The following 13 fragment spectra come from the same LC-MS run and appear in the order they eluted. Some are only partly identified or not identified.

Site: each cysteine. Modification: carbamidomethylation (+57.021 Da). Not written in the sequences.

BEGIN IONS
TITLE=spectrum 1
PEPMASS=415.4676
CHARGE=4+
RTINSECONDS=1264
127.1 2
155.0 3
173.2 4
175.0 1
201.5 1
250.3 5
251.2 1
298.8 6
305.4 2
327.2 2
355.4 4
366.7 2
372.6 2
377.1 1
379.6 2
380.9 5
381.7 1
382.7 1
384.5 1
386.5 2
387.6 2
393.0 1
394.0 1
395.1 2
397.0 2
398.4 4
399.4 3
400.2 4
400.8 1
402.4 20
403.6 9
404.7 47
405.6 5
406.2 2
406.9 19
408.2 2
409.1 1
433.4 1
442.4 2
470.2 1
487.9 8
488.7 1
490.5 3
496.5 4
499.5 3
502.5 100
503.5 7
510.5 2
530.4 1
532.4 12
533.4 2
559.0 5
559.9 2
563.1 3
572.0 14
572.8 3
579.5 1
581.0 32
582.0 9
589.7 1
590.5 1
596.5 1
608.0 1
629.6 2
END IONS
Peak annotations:
402.4,y4
532.4,y11++
502.5,y15+++
155.0,b2
581.0,b12++
572.0,b12-H2O++
Candidates:
1) GPPTKDPAHASTPPGTK [near certain]
Mods: none
Precursor mass error: -0.7 ppm
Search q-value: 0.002
Order not shown by the fragments: G1-P2, P3-D6, P7-T12, P14-K17

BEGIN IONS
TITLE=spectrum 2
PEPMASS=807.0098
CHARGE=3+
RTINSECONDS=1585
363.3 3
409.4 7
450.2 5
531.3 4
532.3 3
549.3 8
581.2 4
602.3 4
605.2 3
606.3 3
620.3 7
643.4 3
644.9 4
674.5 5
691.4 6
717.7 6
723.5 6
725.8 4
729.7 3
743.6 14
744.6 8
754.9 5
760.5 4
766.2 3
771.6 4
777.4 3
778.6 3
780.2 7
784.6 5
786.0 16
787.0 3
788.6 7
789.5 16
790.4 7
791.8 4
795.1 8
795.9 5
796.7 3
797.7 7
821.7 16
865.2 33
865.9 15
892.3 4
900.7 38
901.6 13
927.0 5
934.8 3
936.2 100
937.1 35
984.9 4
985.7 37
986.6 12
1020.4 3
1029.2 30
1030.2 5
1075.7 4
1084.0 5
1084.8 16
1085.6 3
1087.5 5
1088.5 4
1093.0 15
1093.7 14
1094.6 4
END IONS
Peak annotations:
1087.5,y9
821.7,y14++
865.2,y15++
900.7,y16++
936.2,y17++
985.7,y18++
1029.2,y19++
1093.0,y20++
363.3,b3
450.2,b4
549.3,b5
620.3,b6
691.4,b7
531.3,b5-H2O
602.3,b6-H2O
1088.5,y9 iso1
Candidates:
1) SM(+15.99)QSVAASPEQEAPDSQDCTHK [very likely]
Mods: oxidation on M2
Precursor mass error: +0.5 ppm
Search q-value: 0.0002
Order not shown by the fragments: S1-M2, P9-A13, P14-K22

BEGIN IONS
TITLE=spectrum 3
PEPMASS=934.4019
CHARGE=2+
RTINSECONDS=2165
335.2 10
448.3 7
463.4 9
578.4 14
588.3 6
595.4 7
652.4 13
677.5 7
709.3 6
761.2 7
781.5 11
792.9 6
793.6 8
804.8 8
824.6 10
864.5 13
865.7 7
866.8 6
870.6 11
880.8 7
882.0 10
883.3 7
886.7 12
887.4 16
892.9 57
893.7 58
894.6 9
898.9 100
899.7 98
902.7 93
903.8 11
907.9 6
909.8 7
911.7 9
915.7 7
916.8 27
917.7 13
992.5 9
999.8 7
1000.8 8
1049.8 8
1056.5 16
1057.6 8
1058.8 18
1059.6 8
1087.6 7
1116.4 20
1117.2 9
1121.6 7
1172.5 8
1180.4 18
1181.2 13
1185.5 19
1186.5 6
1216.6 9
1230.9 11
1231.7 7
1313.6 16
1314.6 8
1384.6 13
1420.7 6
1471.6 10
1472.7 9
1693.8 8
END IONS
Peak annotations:
335.2,y2
448.3,y3
595.4,y4
652.4,y5
781.5,y6
1056.5,y8
1185.5,y9
1313.6,y10
1384.6,y11
1471.6,y12
792.9,y13++
1087.6,b10
1216.6,b11
1420.7,b13
1693.8,b15
578.4,y4-NH3
1057.6,y8 iso1
1186.5,y9 iso1
1314.6,y10 iso1
1472.7,y12 iso1
Candidates:
1) GPELSAQEQM(+15.99)EGM(+15.99)LCR [very likely]
Mods: oxidation on M10 and oxidation on M13
Precursor mass error: -0.9 ppm
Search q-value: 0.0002
Order not shown by the fragments: G1-E3, Q9-M10

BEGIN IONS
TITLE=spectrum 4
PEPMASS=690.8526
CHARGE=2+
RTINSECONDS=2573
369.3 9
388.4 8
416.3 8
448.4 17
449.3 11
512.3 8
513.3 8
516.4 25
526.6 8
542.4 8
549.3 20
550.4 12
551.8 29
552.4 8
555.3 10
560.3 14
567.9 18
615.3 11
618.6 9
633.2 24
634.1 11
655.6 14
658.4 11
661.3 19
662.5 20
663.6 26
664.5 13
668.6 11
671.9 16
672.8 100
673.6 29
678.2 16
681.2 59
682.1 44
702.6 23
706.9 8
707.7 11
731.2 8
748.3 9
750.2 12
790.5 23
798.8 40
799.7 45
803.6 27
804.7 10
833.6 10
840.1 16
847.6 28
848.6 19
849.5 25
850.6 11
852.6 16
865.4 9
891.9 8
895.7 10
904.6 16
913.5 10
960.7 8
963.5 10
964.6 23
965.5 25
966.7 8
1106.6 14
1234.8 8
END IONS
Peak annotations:
388.4,y3
516.4,y4
615.3,y5
702.6,y6
803.6,y7
904.6,y8
865.4,b8
1234.8,b11
560.3,b5-H2O
661.3,b6-H2O
1106.6,b10 or y10
804.7,y7 iso1
Candidates:
1) (-17.03)-QYTTTTSVQLQK [near certain]
Mods: cyclisation to pyroglutamate on the N-terminus
Precursor mass error: -1.9 ppm
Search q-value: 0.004
Order not shown by the fragments: Q1-T4, L10-Q11

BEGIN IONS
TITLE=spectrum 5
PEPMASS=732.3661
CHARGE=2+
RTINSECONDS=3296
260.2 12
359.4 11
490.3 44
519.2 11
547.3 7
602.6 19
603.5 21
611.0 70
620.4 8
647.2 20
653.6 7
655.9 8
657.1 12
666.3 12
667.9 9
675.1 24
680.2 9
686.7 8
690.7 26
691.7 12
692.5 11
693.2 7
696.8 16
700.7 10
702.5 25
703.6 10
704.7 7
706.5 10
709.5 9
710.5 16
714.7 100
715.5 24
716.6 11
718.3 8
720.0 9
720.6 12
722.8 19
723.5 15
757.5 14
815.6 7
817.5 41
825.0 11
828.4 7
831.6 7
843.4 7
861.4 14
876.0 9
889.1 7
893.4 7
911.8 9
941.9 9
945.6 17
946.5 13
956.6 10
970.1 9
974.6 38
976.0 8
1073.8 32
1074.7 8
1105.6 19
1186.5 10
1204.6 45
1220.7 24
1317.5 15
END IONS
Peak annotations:
260.2,y2
359.4,y3
490.3,y4
603.5,y5
702.5,y6
817.5,y7
945.6,y8
1073.8,y9
1220.7,y10
611.0,y10++
675.1,y11++
519.2,b4
647.2,b5
861.4,b7
974.6,b8
1105.6,b9
1204.6,b10
843.4,b7-H2O
1186.5,b10-H2O
723.5,parent-H2O++
703.6,y6 iso1
946.5,y8 iso1
1074.7,y9 iso1
Candidates:
1) DQM(+15.99)QQDVIMVLK [near certain]
Mods: oxidation on M3
Precursor mass error: +1.1 ppm
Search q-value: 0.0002
Order not shown by the fragments: L11-K12

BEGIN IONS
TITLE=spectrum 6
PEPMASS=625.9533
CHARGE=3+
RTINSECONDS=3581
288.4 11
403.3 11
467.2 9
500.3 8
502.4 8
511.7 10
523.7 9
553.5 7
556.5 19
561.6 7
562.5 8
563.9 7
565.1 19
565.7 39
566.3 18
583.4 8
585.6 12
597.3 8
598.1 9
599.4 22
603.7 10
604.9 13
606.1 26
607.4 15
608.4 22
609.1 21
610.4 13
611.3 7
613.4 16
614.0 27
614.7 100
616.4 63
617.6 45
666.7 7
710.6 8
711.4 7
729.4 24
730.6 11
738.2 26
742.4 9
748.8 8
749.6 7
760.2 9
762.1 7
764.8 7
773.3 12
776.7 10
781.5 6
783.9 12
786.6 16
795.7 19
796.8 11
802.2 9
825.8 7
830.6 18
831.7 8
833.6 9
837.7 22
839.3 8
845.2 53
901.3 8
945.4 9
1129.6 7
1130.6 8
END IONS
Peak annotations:
288.4,y2
403.3,y3
502.4,y4
616.4,y5
729.4,y6
830.6,y7
583.4,y10++
945.4,b7
523.7,b8++
599.4,y5-NH3
1129.6,b9-H2O
565.7,b9-H2O++
730.6,y6 iso1
831.7,y7 iso1
Candidates:
1) YECEESFTTLNVDIR [near certain]
Mods: only the fixed ones
Precursor mass error: +1.3 ppm
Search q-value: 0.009
Order not shown by the fragments: Y1-E5, S6-F7, I14-R15

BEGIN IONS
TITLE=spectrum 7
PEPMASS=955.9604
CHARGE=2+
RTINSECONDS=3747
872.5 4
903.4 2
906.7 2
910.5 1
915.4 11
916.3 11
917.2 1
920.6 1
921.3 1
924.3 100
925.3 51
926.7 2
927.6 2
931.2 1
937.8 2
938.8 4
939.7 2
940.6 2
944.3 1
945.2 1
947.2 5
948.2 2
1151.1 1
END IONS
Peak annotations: no assignments
Candidates:
1) RPLWFICSGM(+15.99)GTQWR [toss-up]

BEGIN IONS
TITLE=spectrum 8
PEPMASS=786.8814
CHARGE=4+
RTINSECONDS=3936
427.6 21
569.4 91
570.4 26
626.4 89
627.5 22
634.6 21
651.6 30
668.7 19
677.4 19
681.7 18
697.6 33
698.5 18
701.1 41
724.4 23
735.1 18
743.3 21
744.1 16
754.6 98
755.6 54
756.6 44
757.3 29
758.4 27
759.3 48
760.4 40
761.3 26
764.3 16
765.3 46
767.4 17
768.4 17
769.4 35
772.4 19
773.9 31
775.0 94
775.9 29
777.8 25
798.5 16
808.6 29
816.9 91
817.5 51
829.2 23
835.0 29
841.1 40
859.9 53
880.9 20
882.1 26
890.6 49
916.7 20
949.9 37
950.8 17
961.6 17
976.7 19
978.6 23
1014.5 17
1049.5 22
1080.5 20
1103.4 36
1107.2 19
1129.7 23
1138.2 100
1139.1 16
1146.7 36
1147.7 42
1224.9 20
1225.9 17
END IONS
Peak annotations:
569.4,y5
626.4,y6
697.6,y7
754.6,y8
765.3,y15++
961.6,y27+++
651.6,b11++
701.1,b12++
808.6,b14++
1103.4,b19++
1146.7,b20++
1224.9,b22++
880.9,b15-H2O++
570.4,y5 iso1
627.5,y6 iso1
698.5,y7 iso1
755.6,y8 iso1
Candidates:
1) M(+15.99)DHFEGPPPNYVNTYPTDLSVGAGPAILR [very likely]
Mods: oxidation on M1
Precursor mass error: -1.8 ppm
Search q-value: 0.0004
Order not shown by the fragments: M1-D2, H3-Y11, N13-T14, Y15-L19, P25-R29

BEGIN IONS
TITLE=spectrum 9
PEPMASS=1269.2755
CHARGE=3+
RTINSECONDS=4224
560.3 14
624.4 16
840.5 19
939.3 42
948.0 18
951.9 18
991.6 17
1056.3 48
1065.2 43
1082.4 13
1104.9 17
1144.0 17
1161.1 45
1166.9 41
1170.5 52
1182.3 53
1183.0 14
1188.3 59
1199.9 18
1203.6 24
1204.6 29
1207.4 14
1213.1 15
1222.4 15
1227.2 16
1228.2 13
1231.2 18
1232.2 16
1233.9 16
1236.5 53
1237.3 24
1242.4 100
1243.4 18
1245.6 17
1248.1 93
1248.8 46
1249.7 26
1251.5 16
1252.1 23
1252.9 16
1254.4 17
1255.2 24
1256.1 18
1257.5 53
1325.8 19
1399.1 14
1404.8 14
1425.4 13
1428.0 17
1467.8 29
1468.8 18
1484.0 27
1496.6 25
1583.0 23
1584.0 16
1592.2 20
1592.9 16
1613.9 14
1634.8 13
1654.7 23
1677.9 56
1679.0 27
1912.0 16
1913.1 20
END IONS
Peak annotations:
624.4,y6
840.5,y8
939.3,y9
1467.8,y14
1677.9,y16
1912.0,y18
1428.0,y26++
1496.6,y27++
1188.3,y32+++
991.6,b17++
1065.2,b18++
1170.5,b20++
1399.1,b24++
1484.0,b26++
1592.2,b28++
1254.4,y23-H2O++
1634.8,b14-NH3
1056.3,b18-H2O++
1161.1,b20-H2O++
1325.8,b23-H2O++
1425.4,b25-H2O++
1583.0,b28-H2O++
1468.8,y14 iso1
1679.0,y16 iso1
1913.1,y18 iso1
Candidates:
1) EDQKGQEHTIDELKQDSFPISLEQAVTDAAM(+15.99)TSK [very likely]
Mods: oxidation on M31
Precursor mass error: +1.2 ppm
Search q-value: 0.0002
Order not shown by the fragments: E1-D2, Q3-E7, T9-D16, P19-I20, S21-Q24, T27-D28, A29-K34

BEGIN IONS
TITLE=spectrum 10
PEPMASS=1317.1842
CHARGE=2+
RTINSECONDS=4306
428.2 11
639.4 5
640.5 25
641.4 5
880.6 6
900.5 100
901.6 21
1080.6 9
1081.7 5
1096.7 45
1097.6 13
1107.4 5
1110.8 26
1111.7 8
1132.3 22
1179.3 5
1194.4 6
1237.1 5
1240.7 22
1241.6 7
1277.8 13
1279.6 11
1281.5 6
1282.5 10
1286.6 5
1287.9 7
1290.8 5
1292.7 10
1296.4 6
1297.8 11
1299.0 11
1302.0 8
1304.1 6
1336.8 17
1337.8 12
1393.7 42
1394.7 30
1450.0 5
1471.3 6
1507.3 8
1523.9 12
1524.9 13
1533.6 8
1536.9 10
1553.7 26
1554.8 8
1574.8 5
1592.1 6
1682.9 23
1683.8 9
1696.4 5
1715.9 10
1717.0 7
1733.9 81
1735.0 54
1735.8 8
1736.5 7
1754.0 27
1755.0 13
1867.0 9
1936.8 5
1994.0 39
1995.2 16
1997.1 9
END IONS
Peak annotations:
428.2,y4
640.5,y6
900.5,y8
1110.8,y10
1336.8,y12
1393.7,y13
1553.7,y14
1682.9,y15
1754.0,y16
1867.0,y17
1096.7,y20++
1132.3,y21++
880.6,b9
1080.6,b11
1240.7,b12
1297.8,b13
1523.9,b15
1733.9,b17
1994.0,b19
1536.9,y14-NH3
1279.6,b13-H2O
1715.9,b17-H2O
641.4,y6 iso1
901.6,y8 iso1
1081.7,b11 iso1
1111.7,y10 iso1
1241.6,b12 iso1
1337.8,y12 iso1
1524.9,b15 iso1
1554.8,y14 iso1
1683.8,y15 iso1
1717.0,b17-H2O iso1
1735.0,b17 iso1
1755.0,y16 iso1
1995.2,b19 iso1
Candidates:
1) SLVAAPVEIAECGPEPIPYPDPALK [near certain]
Mods: only the fixed ones
Precursor mass error: +3.0 ppm
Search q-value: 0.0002
Order not shown by the fragments: S1-A4, P6-E8, P14-E15, P16-I17, P18-Y19, P20-D21, P22-K25

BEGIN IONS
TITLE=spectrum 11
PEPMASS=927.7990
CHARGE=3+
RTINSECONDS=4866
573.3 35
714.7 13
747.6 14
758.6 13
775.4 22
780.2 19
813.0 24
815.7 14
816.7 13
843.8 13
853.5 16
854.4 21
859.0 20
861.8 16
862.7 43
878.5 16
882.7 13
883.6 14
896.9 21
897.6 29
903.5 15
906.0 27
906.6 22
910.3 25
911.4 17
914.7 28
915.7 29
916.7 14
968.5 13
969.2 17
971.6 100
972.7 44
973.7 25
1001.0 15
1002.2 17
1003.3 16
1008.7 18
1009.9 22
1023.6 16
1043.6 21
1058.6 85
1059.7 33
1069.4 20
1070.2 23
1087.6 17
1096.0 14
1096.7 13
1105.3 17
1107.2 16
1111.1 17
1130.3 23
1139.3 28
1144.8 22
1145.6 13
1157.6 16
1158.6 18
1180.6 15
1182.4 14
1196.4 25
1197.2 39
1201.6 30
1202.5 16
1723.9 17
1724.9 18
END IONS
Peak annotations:
971.6,y9
1058.6,y10
1157.6,y11
1043.6,b10
747.6,b14++
813.0,b15++
1723.9,b16
862.7,b16++
906.0,b17++
853.5,b16-H2O++
1196.4,b23-H2O++
573.3,b5 or y5
1105.3,y21++ or b21++
972.7,y9 iso1
1059.7,y10 iso1
1724.9,b16 iso1
Candidates:
1) MVQTIQAAAETAYDMVSPSTLSIEPK [very likely]
Mods: none
Precursor mass error: +5.0 ppm
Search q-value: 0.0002
Order not shown by the fragments: M1-E10, T11-D14, P18-K26

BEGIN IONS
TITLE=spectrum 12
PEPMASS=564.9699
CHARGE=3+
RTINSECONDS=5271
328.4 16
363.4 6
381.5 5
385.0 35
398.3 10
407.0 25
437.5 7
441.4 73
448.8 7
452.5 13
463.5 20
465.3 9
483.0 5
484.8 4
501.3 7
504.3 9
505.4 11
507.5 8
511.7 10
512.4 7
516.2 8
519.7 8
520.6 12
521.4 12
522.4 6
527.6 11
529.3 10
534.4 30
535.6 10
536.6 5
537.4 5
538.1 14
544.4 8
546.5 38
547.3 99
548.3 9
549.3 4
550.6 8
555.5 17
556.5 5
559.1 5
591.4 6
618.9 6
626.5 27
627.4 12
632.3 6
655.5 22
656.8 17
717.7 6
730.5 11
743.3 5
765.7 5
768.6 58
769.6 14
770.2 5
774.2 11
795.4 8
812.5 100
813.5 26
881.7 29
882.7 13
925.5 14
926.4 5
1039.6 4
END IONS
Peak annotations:
381.5,y3
512.4,y4
626.5,y5
812.5,y6
407.0,y6++
925.5,y7
463.5,y7++
655.5,b5
328.4,b5++
768.6,b6
385.0,b6++
881.7,b7
441.4,b7++
534.4,b8++
591.4,b9++
730.5,b11++
774.2,b12++
363.4,y3-H2O
795.4,y6-NH3
627.4,y5 iso1
769.6,b6 iso1
813.5,y6 iso1
882.7,b7 iso1
926.4,y7 iso1
Candidates:
1) HLLYQLLWNMFSK [near certain]
Mods: none
Precursor mass error: +1.2 ppm
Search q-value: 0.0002
Order not shown by the fragments: H1-Q5

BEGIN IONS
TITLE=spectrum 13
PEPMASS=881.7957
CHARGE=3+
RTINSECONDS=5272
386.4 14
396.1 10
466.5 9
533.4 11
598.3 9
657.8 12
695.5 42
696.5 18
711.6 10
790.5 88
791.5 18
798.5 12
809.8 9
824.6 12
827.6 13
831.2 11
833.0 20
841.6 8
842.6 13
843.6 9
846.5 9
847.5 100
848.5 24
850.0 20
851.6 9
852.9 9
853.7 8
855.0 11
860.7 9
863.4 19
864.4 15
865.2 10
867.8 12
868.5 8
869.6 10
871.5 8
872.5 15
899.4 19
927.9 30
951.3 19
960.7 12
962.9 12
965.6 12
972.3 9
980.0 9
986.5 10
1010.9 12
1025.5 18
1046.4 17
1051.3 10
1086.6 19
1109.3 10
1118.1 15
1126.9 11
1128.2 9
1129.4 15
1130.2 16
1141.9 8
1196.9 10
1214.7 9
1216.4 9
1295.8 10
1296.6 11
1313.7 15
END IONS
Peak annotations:
386.4,y3
533.4,y4
790.5,y6
847.5,y7
960.7,y8
1109.3,y20++
1086.6,b10
1214.7,b12
657.8,b13++
842.6,b16++
899.4,b17++
927.9,b18++
1313.7,b13 or y11-NH3
791.5,y6 iso1
848.5,y7 iso1
Candidates:
1) LLSLGSSWLEGAVLEQIGPCFPNR [very likely]
Mods: only the fixed ones
Precursor mass error: +4.8 ppm
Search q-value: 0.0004
Order not shown by the fragments: L1-L4, G5-E10, G11-A12, L14-Q16, P19-C20, P22-R24

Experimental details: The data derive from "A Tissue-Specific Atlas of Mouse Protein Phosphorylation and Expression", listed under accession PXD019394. The sample analysed here came from Mus musculus. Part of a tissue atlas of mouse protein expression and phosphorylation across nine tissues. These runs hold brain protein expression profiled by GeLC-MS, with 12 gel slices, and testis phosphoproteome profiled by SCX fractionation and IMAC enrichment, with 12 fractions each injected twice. Proteins were proteolysed with trypsin. Acquired on LTQ Orbitrap with CID. Expect fragment mass errors of up to 0.5 m/z.